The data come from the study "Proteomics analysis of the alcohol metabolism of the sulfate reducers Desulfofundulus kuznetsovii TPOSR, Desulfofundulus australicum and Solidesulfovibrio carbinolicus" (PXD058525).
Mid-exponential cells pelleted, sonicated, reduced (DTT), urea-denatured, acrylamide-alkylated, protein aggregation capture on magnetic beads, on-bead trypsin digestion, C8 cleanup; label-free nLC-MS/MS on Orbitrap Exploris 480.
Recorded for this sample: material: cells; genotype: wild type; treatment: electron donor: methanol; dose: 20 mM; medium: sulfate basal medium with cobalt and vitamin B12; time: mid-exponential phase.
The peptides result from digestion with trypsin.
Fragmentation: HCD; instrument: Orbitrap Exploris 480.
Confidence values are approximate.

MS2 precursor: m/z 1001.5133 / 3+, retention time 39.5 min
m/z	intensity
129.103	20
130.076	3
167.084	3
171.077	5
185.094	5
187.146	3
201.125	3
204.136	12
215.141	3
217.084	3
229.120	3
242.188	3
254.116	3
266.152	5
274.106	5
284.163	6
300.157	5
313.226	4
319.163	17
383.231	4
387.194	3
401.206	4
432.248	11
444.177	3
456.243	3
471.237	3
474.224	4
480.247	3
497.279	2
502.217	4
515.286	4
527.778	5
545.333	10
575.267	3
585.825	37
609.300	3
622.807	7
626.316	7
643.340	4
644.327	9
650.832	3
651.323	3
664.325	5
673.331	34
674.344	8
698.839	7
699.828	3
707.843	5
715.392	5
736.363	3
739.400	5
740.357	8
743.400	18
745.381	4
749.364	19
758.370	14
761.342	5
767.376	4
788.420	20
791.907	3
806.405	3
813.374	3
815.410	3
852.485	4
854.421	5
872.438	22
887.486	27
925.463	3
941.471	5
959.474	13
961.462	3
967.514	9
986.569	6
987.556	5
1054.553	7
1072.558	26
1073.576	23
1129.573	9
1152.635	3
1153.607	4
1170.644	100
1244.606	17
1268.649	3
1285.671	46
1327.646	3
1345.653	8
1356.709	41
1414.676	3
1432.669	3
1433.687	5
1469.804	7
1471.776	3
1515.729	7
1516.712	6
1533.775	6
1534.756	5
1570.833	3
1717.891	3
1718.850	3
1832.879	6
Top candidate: KIASDEVESLGDTSTLADPSVVNELIDGK
Estimated probability: 0.99
Source protein: Acetyl-coenzyme A synthetase (acs, A0A4P6HJB5)
Residues: 627-655
Neutral mass: 3001.518 Da
Residues the ladder does not order: K1-I2, S4-D5, P19-V21, N23-E24, G28-K29
Matched peaks:
129.103,y1-H2O
167.084,int. PS-H2O
185.094,int. PS
187.146,int. TL-CO
201.125,int. SL
204.136,y2
215.141,int. TL
217.084,int. ES
229.120,int. EV
242.188,b2
266.152,int. PSV-H2O
274.106,int. ASD
284.163,int. PSV
300.157,int. LAD
313.226,b3
319.163,y3
383.231,b4-NH3
401.206,int. TLAD
432.248,y4
471.237,b9-H2O 2+
497.279,b5-H2O
515.286,b5
527.778,b10-H2O 2+
545.333,y5
585.825,y11 2+
622.807,b12 2+
626.316,b6-H2O
643.340,y12 2+
644.327,b6
664.325,b13-H2O 2+
673.331,b13 2+
707.843,b14-H2O 2+
743.400,b7
758.370,b15-H2O 2+
767.376,b15 2+
788.420,y7
872.438,b8
887.486,y8
941.471,b9-H2O
959.474,b9
1054.553,b10-H2O
1072.558,b10
1129.573,b11
1152.635,y11-H2O
1153.607,y11-NH3
1170.644,y11
1244.606,b12
1268.649,y12-NH3
1285.671,y12
1327.646,b13-H2O
1345.653,b13
1356.709,y13
1414.676,b14-H2O
1469.804,y14
1515.729,b15-H2O
1516.712,b15-NH3
1570.833,y15
1832.879,b18